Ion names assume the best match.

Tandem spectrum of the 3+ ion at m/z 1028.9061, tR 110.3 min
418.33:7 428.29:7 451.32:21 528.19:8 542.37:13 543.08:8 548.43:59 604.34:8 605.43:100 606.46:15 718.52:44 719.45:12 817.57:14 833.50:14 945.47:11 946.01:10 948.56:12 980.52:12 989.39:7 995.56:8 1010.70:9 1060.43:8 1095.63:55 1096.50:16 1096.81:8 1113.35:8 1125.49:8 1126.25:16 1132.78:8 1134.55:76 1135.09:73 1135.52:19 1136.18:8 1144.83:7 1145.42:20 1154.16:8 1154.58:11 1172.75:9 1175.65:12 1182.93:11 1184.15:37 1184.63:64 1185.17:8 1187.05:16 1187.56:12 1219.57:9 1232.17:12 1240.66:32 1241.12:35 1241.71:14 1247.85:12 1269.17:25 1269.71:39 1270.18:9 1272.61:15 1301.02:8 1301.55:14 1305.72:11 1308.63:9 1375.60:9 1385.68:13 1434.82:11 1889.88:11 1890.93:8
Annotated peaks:
- y1 +K(tmtpro), 451.32
- y2 +P, 548.43
- y3 +G, 605.43
- y4 +I, 718.52
- y5 +V, 817.57
- y15^2, 995.56
- y19^2, 1219.57
- b1 +(tmtpro)-L, 418.33
- b5, 833.50
- b6 +D, 948.56
- b7 +F, 1095.63
- b9 +PL, 1305.72
- b10 +E, 1434.82
- b14^2, 945.47
- b15^2 +S, 989.39
- b17^2 +QY, 1134.55
- b18^2 +V, 1184.15
- b19^2 +I, 1241.12
- b20^2 +G, 1269.17
- b21-H2O^2 or y9, 1308.63
- y3 isotope, 606.46
- y4 isotope, 719.45
- b7 isotope, 1096.50
Candidate: (tmtpro)-LQTSVDFPLENLDLSQYVIGPK(tmtpro)
Certainty: almost certain, 99%
Modified residues: a TMTpro tag on the N-terminus and a TMTpro tag on K22
Theoretical neutral mass: 3083.7040 Da
Share of listed intensity explained: 50%
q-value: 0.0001
Protein's organism: Homo sapiens
Observed mass: 3083.696 Da

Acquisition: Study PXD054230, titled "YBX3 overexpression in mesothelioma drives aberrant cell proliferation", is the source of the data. The sample material stems from Homo sapiens. enzyme=trypsin. MS2 spectra: CID, acquired on Orbitrap Fusion Lumos. Fragments were measured at unit resolution, so match them within 0.5 m/z.